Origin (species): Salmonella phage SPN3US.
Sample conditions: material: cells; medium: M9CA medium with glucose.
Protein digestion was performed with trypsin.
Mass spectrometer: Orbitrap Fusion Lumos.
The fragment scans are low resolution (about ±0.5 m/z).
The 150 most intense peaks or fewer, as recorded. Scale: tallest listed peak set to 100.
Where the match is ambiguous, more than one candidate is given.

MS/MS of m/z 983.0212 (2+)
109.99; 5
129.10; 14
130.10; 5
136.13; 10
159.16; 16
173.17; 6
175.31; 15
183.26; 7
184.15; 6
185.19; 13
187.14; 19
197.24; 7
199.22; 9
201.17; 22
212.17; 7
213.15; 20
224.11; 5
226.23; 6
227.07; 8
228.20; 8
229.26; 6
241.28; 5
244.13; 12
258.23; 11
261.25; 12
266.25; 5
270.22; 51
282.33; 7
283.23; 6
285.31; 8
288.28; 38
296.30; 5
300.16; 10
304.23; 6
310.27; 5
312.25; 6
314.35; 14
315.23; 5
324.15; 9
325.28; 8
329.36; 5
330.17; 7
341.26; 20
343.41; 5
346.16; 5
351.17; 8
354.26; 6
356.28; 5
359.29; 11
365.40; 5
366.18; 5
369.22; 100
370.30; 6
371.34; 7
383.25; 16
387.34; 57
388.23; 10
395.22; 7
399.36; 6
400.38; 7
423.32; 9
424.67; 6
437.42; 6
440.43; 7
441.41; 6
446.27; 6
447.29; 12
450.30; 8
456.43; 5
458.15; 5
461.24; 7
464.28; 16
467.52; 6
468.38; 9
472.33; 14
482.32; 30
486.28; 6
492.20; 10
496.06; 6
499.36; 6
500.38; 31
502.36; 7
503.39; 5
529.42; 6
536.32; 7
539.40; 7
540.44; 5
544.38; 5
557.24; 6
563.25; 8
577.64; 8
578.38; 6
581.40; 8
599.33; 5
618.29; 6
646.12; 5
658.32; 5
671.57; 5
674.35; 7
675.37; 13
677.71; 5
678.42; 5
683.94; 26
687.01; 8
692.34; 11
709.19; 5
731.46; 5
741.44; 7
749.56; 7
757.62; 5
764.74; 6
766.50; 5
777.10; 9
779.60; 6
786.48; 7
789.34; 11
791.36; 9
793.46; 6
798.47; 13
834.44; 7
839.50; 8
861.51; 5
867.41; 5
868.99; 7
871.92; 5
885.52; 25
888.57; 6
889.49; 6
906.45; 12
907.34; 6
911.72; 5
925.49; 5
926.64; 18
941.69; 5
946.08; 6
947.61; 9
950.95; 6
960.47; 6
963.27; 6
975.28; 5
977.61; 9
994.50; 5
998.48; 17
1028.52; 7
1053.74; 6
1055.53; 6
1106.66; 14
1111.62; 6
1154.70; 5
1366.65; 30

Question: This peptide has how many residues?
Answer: It contains 18 residues.

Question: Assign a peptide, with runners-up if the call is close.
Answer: SVTVIVPDVEHNTLAENK
Assignment confidence: firm

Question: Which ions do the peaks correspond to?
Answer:
m/z 369.22: b4-H2O
m/z 387.34: b4
m/z 270.22: b3-H2O
m/z 288.28: b3
m/z 500.38: b5
m/z 482.32: b5-H2O
m/z 1366.65: y12
m/z 683.94: y12++
m/z 187.14: b2
m/z 926.64: y8
m/z 159.16: a2
m/z 472.33: a5
m/z 129.10: y1-H2O
m/z 675.37: y6
m/z 244.13: y2-NH3
m/z 261.25: y2
m/z 359.29: a4
m/z 789.34: y7
m/z 388.23: b4 isotope
m/z 581.40: b6-H2O
m/z 461.24: y4
m/z 1055.53: y9
m/z 370.30: b4-H2O isotope
m/z 793.46: b8-H2O
m/z 599.33: b6
m/z 1154.70: y10
m/z 678.42: b7-H2O
m/z 109.99: imm. H

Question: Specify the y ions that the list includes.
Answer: y2, y4, y6, y7, y8, y9, y10 and y12.

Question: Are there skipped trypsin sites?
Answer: None were missed.

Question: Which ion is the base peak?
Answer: m/z: 369.22 | Ion: b4-H2O | Description: the first 4 residues (SVTV), charge 1+ after loss of water